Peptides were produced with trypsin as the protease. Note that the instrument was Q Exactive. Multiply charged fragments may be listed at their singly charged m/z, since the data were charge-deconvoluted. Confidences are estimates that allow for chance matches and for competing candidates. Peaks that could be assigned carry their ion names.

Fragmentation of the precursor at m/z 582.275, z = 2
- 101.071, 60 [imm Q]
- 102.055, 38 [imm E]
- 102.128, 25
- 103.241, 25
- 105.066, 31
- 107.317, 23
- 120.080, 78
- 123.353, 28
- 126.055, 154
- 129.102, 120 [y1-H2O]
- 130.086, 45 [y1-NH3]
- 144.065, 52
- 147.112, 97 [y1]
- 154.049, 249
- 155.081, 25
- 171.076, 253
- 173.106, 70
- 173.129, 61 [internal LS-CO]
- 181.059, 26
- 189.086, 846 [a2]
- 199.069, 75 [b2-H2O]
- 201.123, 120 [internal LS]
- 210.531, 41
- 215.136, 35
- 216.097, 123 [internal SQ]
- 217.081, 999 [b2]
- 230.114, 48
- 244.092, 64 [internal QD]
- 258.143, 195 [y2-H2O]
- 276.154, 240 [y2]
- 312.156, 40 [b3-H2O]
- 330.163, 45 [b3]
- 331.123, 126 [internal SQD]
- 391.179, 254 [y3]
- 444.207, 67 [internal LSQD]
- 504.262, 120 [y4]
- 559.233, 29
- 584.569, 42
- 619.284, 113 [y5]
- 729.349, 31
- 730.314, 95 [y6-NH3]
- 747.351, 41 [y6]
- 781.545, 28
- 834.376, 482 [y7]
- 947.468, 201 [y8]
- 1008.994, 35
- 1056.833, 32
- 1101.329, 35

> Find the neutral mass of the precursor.
1162.535 Da, calculated as (m/z − 1.00728) × 2.

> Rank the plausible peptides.
1) SELSQDIDEK, probability 99%